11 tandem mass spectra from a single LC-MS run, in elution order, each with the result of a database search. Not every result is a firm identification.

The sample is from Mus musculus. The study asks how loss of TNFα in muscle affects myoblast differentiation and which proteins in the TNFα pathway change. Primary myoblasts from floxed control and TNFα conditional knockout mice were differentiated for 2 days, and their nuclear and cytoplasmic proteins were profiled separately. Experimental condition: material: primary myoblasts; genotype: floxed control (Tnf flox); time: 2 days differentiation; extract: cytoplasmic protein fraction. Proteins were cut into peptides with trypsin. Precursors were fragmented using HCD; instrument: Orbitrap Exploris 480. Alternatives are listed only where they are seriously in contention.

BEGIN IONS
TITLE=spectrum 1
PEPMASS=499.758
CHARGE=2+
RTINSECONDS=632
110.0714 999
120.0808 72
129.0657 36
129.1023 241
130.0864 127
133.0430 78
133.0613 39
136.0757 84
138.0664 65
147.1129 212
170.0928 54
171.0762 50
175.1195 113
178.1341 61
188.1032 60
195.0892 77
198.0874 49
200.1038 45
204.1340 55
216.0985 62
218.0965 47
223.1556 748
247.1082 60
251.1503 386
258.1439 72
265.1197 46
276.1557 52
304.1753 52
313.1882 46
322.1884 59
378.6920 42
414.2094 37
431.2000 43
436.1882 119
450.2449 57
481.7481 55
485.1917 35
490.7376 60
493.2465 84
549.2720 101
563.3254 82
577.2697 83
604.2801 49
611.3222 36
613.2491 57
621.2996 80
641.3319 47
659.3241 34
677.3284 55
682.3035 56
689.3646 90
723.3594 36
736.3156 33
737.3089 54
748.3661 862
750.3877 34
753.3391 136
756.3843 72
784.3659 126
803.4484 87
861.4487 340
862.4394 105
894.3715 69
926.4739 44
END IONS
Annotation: 147.1129 -> y1, 276.1557 -> y2, 436.1882 -> y3, 549.2720 -> y4, 677.3284 -> y5, 748.3661 -> y6, 861.4487 -> y7, 251.1503 -> b2, 322.1884 -> b3, 450.2449 -> b4, 563.3254 -> b5, 723.3594 -> b6, 129.1023 -> y1-H2O, 130.0864 -> y1-NH3, 258.1439 -> y2-H2O, 659.3241 -> y5-H2O, 304.1753 -> b3-H2O, 223.1556 -> a2, 200.1038 -> internal AQ, 313.1882 -> internal IAQ, 110.0714 -> immonium H, 133.0430 -> immonium C(cam)
Candidates:
#1 HIAQLC[Carbamidomethyl]EK | 0.99

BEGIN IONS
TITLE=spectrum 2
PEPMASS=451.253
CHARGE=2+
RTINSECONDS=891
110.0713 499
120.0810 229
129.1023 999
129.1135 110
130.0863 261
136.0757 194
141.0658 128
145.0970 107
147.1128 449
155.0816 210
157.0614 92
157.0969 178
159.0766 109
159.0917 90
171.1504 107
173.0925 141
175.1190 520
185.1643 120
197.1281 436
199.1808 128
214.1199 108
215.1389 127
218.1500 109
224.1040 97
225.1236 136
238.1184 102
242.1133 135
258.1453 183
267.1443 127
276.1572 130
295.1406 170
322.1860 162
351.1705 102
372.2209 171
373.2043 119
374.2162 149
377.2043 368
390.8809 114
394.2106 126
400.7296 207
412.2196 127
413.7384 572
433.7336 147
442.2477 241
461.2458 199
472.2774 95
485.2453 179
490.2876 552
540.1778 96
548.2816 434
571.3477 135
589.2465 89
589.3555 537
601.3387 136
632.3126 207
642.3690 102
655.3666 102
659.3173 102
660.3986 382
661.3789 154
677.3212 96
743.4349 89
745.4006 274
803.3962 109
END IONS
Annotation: 147.1128 -> y1, 276.1572 -> y2, 377.2043 -> y3, 490.2876 -> y4, 589.3555 -> y5, 660.3986 -> y6, 743.4349 -> y7, 372.2209 -> y7 2+, 159.0766 -> b2, 242.1133 -> b3, 412.2196 -> b5, 129.1023 -> y1-H2O, 130.0863 -> y1-NH3, 258.1453 -> y2-H2O, 472.2774 -> y4-H2O, 571.3477 -> y5-H2O, 322.1860 -> y6-NH3 2+, 413.7384 -> y8-H2O 2+, 141.0658 -> b2-H2O, 224.1040 -> b3-H2O, 295.1406 -> b4-H2O, 394.2106 -> b5-H2O, 214.1199 -> a3, 442.2477 -> precursor-H2O 2+, 155.0816 -> internal T[Dehydrated]A, 197.1281 -> internal LT-H2O, 215.1389 -> internal LT
Candidates:
#1 GTT[Dehydrated]AVLTEK | 0.85
#2 anything else | 0.15

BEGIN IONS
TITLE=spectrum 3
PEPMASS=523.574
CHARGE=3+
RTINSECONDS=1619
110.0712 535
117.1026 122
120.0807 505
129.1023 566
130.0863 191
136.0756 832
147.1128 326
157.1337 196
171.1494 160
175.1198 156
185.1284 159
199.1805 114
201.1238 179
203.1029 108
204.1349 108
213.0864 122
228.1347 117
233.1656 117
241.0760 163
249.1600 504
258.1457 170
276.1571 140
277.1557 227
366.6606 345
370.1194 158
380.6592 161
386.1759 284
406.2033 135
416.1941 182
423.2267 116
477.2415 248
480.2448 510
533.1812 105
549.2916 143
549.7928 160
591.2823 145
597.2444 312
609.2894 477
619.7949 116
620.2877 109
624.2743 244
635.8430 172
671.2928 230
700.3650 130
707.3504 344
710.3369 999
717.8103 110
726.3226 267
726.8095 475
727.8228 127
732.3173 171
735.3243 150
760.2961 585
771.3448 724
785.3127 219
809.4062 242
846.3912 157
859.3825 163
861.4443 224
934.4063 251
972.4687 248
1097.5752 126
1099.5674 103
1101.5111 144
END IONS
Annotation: 147.1128 -> y1, 276.1571 -> y2, 423.2267 -> y3, 480.2448 -> y4, 609.2894 -> y5, 710.3369 -> y6, 809.4062 -> y7, 972.4687 -> y8, 1101.5111 -> y9, 619.7949 -> y10 2+, 671.2928 -> y11 2+, 735.3243 -> y12 2+, 228.1347 -> b2, 597.2444 -> b5, 380.6592 -> b6 2+, 859.3825 -> b7, 129.1023 -> y1-H2O, 130.0863 -> y1-NH3, 258.1457 -> y2-H2O, 406.2033 -> y3-NH3, 591.2823 -> y5-H2O, 726.3226 -> y12-H2O 2+, 726.8095 -> y12-NH3 2+, 201.1238 -> internal VT, 241.0760 -> internal CH, 370.1194 -> internal CHE, 533.1812 -> internal CHEY, 110.0712 -> immonium H, 120.0807 -> immonium F, 136.0756 -> immonium Y
Candidates:
#1 VQCHEYVTEGFEK | 0.99

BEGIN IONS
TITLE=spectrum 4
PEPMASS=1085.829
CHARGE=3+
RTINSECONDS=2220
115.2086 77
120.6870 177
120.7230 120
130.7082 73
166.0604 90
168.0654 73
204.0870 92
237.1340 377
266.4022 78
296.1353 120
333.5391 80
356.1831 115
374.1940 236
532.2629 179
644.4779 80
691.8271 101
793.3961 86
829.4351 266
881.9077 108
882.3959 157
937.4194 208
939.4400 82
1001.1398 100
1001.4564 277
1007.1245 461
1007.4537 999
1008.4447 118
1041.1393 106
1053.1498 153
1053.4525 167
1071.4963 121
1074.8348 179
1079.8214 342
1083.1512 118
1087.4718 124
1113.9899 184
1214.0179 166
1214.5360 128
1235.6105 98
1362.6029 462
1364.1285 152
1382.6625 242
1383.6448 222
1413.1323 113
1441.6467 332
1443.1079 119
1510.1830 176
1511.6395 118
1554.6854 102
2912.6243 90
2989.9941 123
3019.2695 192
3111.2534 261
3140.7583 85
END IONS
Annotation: 1382.6625 -> y11, 691.8271 -> y11 2+, 1554.6854 -> y13, 881.9077 -> y15 2+, 1113.9899 -> y19 2+, 1362.6029 -> y24 2+, 1413.1323 -> y25 2+, 1441.6467 -> y26 2+, 1510.1830 -> y27 2+, 1007.1245 -> y27 3+, 237.1340 -> b2, 374.1940 -> b3, 532.2629 -> b5, 829.4351 -> b8, 937.4194 -> b18 2+, 1214.0179 -> b22 2+, 356.1831 -> b3-H2O, 1079.8214 -> precursor-H2O 3+, 296.1353 -> internal HGT, 1007.4537 -> y27 3+ 13C
Candidates:
#1 VHHGTPLSEAPHDDAHGN[Deamidated]FQYDHEAFLGR | 0.90

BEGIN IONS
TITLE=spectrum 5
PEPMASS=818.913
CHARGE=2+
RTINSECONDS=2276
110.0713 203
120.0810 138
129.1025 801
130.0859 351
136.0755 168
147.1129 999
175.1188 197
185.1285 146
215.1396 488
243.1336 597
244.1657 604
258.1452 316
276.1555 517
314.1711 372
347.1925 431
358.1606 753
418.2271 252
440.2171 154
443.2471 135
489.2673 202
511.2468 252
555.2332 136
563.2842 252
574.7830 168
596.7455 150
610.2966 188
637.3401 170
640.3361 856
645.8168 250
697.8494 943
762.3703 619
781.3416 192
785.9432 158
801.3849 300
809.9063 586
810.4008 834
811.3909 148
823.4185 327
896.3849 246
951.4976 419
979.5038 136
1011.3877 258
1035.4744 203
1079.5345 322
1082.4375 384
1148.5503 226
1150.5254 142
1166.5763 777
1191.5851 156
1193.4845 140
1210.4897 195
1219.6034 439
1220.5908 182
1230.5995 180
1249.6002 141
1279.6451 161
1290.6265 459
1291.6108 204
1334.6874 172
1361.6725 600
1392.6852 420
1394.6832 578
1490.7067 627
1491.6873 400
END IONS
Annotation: no ion series assigned
Candidates: none found

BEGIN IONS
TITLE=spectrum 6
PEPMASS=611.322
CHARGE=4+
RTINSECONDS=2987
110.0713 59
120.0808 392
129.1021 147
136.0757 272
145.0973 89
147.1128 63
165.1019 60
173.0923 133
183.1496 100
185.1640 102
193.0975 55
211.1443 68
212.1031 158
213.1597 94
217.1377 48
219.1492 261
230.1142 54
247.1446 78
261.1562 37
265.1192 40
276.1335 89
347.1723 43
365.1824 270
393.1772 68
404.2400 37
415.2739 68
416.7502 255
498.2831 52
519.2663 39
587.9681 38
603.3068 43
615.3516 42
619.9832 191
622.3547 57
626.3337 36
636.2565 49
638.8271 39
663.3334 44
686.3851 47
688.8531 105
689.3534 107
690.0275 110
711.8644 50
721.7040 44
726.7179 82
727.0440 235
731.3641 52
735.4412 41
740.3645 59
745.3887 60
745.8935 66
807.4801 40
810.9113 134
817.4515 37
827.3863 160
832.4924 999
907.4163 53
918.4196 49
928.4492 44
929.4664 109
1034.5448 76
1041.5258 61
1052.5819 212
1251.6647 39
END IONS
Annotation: 147.1128 -> y1, 261.1562 -> y2, 740.3645 -> y6, 827.3863 -> y7, 1041.5258 -> y9, 1251.6647 -> y11, 626.3337 -> y11 2+, 929.4664 -> y16 2+, 619.9832 -> y16 3+, 1034.5448 -> y18 2+, 690.0275 -> y18 3+, 247.1446 -> b2, 129.1021 -> y1-H2O, 173.0923 -> y3-NH3 2+, 219.1492 -> a2, 393.1772 -> internal YQT, 110.0713 -> immonium H, 120.0808 -> immonium F, 136.0757 -> immonium Y
Candidates:
#1 VFQPLPHEN[Deamidated]KPLTLSSYQTNK | 0.80
#2 anything else | 0.20

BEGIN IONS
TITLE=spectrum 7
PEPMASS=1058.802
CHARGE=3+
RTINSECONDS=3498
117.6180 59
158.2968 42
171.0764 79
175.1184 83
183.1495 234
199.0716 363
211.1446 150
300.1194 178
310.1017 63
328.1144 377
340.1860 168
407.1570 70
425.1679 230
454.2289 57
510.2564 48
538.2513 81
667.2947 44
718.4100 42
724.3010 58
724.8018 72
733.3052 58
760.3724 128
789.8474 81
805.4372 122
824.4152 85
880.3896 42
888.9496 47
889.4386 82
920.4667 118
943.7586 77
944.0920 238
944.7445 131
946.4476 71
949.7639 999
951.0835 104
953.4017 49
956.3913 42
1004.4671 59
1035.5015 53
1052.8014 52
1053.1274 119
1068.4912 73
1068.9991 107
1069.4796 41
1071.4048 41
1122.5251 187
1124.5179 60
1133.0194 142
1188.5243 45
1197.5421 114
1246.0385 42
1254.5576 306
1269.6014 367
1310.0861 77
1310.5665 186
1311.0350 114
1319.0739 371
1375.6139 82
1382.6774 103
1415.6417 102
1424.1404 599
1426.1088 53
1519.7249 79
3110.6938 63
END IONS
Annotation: 175.1184 -> y1, 718.4100 -> y6, 805.4372 -> y7, 920.4667 -> y8, 1035.5015 -> y9, 1122.5251 -> y10, 1269.6014 -> y11, 1382.6774 -> y12, 1519.7249 -> y13, 760.3724 -> y13 2+, 824.4152 -> y14 2+, 888.9496 -> y15 2+, 946.4476 -> y16 2+, 1068.4912 -> y18 2+, 1133.0194 -> y19 2+, 1197.5421 -> y20 2+, 1254.5576 -> y21 2+, 1319.0739 -> y22 2+, 1375.6139 -> y23 2+, 1424.1404 -> y24 2+, 949.7639 -> y24 3+, 199.0716 -> b2, 328.1144 -> b3, 425.1679 -> b4, 538.2513 -> b5, 667.2947 -> b6, 953.4017 -> b16 2+, 1188.5243 -> y20-H2O 2+, 1246.0385 -> y21-NH3 2+, 1310.0861 -> y22-H2O 2+, 1310.5665 -> y22-NH3 2+, 1415.6417 -> y24-NH3 2+, 310.1017 -> b3-H2O, 407.1570 -> b4-H2O, 171.0764 -> a2, 300.1194 -> a3, 510.2564 -> a5, 1052.8014 -> precursor-H2O 3+, 1053.1274 -> precursor-NH3 3+, 183.1495 -> internal PI-CO, 211.1446 -> internal PI, 340.1860 -> internal EPI, 454.2289 -> internal PIEN, 1068.9991 -> y18 2+ 13C
Candidates:
#1 [Delta:H(2)C(2)]-DGEPIENEEEDDEKHIFSDDSSELTIR | 0.90

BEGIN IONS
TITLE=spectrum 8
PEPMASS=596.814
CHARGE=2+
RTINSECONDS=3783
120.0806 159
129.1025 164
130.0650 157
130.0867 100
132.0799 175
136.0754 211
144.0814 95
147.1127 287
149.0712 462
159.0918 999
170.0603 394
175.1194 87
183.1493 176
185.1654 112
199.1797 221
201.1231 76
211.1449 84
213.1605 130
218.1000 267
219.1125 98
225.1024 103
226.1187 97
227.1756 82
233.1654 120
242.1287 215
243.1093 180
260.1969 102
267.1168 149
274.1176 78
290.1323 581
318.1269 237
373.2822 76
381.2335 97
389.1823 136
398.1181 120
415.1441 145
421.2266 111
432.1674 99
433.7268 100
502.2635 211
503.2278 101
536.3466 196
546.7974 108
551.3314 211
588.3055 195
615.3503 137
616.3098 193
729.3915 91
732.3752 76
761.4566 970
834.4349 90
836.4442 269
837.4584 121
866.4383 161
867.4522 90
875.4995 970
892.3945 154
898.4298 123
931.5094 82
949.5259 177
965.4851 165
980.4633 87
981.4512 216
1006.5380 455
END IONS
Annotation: 147.1127 -> y1, 260.1969 -> y2, 373.2822 -> y3, 536.3466 -> y4, 761.4566 -> y6, 381.2335 -> y6 2+, 875.4995 -> y7, 1006.5380 -> y8, 318.1269 -> b2, 432.1674 -> b3, 129.1025 -> y1-H2O, 130.0867 -> y1-NH3, 415.1441 -> b3-NH3, 290.1323 -> a2, 588.3055 -> precursor-NH3 2+, 199.1797 -> internal LI-CO, 226.1187 -> internal PQ, 227.1756 -> internal LI, 389.1823 -> internal PQY, 502.2635 -> internal PQYL, 503.2278 -> internal NPQY, 615.3503 -> internal PQYLI, 136.0754 -> immonium Y, 159.0918 -> immonium W
Candidates:
#1 WMNPQYLIK | 0.99

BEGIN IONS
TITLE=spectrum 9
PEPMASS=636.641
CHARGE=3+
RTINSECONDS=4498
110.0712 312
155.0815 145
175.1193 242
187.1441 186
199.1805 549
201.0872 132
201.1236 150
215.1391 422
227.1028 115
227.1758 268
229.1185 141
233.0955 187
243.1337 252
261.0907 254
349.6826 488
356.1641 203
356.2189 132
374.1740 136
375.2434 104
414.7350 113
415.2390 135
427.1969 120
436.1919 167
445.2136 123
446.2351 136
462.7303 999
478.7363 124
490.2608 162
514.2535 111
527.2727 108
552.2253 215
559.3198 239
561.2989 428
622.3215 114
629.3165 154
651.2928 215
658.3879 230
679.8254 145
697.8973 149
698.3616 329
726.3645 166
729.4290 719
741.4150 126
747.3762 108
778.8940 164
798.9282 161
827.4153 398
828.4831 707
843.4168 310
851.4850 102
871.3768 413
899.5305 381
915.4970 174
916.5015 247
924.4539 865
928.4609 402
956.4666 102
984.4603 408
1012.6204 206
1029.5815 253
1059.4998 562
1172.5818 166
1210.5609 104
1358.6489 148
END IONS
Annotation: 175.1193 -> y1, 490.2608 -> y4, 561.2989 -> y5, 698.3616 -> y6, 349.6826 -> y6 2+, 924.4539 -> y8, 462.7303 -> y8 2+, 629.3165 -> y11 2+, 747.3762 -> y13 2+, 155.0815 -> b2, 552.2253 -> b5, 651.2928 -> b6, 871.3768 -> b8, 436.1919 -> b8 2+, 984.4603 -> b9, 1210.5609 -> b11, 956.4666 -> a9, 110.0712 -> immonium H
Candidates:
#1 PGMEHVYGIPEHADSLR | 0.99

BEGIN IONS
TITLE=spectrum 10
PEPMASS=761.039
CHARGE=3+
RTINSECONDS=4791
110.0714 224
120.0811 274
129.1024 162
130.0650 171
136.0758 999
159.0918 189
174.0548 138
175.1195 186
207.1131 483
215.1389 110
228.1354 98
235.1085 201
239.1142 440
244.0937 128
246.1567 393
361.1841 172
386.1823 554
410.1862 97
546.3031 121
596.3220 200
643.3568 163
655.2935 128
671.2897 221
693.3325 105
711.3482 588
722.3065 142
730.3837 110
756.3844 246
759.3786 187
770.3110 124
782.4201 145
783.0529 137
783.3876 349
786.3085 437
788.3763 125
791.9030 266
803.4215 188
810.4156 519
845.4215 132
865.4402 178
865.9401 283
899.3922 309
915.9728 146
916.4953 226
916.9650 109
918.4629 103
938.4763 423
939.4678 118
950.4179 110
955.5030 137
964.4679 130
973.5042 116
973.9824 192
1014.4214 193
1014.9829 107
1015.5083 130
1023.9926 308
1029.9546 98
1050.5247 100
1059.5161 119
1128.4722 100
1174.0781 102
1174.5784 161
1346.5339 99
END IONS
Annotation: 175.1195 -> y1, 803.4215 -> y7, 916.4953 -> y8, 756.3844 -> y13 2+, 791.9030 -> y14 2+, 865.4402 -> y15 2+, 915.9728 -> y16 2+, 1023.9926 -> y18 2+, 1059.5161 -> y19 2+, 235.1085 -> b2, 783.3876 -> y14-NH3 2+, 964.4679 -> y17-H2O 2+, 1014.9829 -> y18-H2O 2+, 1050.5247 -> y19-H2O 2+, 207.1131 -> a2, 110.0714 -> immonium H, 120.0811 -> immonium F, 136.0758 -> immonium Y, 865.9401 -> y15 2+ 13C
Candidates:
#1 YATDTFAGLC[Carbamidomethyl]HQLTN[Deamidated]ALVER | 0.80
#2 anything else | 0.20

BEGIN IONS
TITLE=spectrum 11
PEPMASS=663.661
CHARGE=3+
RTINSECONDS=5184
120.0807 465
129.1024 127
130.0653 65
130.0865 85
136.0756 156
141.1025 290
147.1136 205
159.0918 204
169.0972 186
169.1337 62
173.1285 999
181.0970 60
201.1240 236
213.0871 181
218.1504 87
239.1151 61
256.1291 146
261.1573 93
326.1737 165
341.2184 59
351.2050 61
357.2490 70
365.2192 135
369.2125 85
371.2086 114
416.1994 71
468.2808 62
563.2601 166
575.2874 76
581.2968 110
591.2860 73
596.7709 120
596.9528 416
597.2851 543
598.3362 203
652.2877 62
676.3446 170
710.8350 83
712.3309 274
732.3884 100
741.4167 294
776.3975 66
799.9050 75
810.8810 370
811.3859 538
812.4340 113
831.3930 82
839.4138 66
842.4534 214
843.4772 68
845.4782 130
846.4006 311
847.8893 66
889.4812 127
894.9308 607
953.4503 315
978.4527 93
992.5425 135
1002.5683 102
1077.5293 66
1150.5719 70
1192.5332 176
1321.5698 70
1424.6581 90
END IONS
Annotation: 147.1136 -> y1, 218.1504 -> y2, 365.2192 -> y3, 581.2968 -> y5, 712.3309 -> y6, 811.3859 -> y7, 1192.5332 -> y10, 596.7709 -> y10 2+, 1321.5698 -> y11, 710.8350 -> y12 2+, 810.8810 -> y14 2+, 846.4006 -> y15 2+, 894.9308 -> y16 2+, 596.9528 -> y16 3+, 201.1240 -> b2, 369.2125 -> b4, 129.1024 -> y1-H2O, 130.0865 -> y1-NH3, 652.2877 -> y11-H2O 2+, 351.2050 -> b4-H2O, 173.1285 -> a2, 341.2184 -> a4, 141.1025 -> internal PA-CO, 169.0972 -> internal PA, 256.1291 -> internal PAS, 326.1737 -> internal VEP, 468.2808 -> internal PASLV, 120.0807 -> immonium F, 597.2851 -> y16 3+ 13C
Candidates:
#1 SLPASLVEPDFVMTDFAK plus a sodium ion in place of a proton (+21.982 Da), site not determined | 0.90